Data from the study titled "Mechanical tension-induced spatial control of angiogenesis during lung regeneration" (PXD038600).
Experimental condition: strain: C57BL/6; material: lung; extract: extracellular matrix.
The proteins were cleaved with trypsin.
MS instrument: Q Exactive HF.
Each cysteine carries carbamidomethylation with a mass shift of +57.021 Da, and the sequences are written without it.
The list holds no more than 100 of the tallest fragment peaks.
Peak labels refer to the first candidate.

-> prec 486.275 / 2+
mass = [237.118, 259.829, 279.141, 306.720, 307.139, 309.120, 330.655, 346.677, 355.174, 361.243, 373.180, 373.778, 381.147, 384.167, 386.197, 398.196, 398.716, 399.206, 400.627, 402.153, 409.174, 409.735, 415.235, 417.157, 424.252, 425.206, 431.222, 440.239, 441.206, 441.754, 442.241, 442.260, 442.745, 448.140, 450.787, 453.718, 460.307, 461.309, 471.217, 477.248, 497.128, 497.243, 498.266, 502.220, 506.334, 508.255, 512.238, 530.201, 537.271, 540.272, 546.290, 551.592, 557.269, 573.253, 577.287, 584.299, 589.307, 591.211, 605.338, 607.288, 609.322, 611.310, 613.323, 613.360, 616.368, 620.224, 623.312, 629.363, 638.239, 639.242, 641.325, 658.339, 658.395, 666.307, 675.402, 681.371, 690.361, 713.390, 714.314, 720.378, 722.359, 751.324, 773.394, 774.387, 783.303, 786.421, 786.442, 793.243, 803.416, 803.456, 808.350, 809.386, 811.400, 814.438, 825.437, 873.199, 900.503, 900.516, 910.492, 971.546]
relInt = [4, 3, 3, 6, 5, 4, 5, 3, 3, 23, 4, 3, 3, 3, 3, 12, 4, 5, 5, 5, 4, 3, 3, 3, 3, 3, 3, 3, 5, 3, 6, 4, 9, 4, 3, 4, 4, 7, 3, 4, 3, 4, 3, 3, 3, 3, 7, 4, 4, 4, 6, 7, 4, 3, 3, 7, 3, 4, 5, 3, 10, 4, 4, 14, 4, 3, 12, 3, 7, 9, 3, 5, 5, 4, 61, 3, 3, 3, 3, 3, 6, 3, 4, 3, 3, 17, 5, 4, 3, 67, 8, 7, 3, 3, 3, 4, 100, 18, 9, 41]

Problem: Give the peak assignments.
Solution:
279.141: b3-18
361.243: y3
441.206: internal PQSQ
441.754: y8-18^2
442.241: y8-17^2
442.260: internal QVTL
460.307: y4
512.238: b5
540.272: internal PQSQV
611.310: b6
641.325: internal PQSQVT
675.402: y6
786.442: y7-17
803.456: y7
825.437: b8
900.516: y8
971.546: precursor

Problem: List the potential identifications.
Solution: APQSQVTLK
Confidence: 99%

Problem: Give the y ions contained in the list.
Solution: y3, y4, y6, y7 and y8.

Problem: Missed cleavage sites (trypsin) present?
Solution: No missed cleavages.

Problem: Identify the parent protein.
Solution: Laminin subunit alpha-3 (Lama3, Q61789), residues 1107 to 1115.

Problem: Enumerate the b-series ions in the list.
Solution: b5, b6 and b8.